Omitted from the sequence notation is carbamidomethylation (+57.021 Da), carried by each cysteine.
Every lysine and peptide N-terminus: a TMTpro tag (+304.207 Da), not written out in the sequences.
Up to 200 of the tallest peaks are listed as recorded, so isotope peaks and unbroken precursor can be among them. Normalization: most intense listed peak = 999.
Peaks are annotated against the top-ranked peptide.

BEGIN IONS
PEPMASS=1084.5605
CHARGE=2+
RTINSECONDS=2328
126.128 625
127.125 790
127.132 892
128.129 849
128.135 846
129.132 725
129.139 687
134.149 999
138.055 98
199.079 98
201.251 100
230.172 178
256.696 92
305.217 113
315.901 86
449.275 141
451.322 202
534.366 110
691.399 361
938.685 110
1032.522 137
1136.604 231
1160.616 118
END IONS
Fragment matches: 451.322 y1, 1136.604 y7, 449.275 b2, 691.399 b4, 1032.522 b7, 534.366 a3, 305.217 intact tag, 126.128 tag reporter, 127.125 tag reporter, 127.132 tag reporter, 128.129 tag reporter, 128.135 tag reporter, 129.132 tag reporter, 129.139 tag reporter, 134.149 tag reporter
Ranking:
* SGLEPEDPSADEWK, probability 0.90
Molecular formula: C83[13C]14H148N18[15N]4O33
Theoretical neutral mass: 2167.0930 Da
Error: +6.2 ppm
Matched intensity: 90%
Bonds covered: 4 of 13
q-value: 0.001
Stretches of unproven order: S1-G2, L3-E4, P5-D7, P8-W13

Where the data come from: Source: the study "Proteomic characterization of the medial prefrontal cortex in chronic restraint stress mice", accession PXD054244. Derived from Mus musculus. Recorded for this sample: material: medial prefrontal cortex. Protease used: trypsin. Data were collected on Orbitrap Fusion Lumos.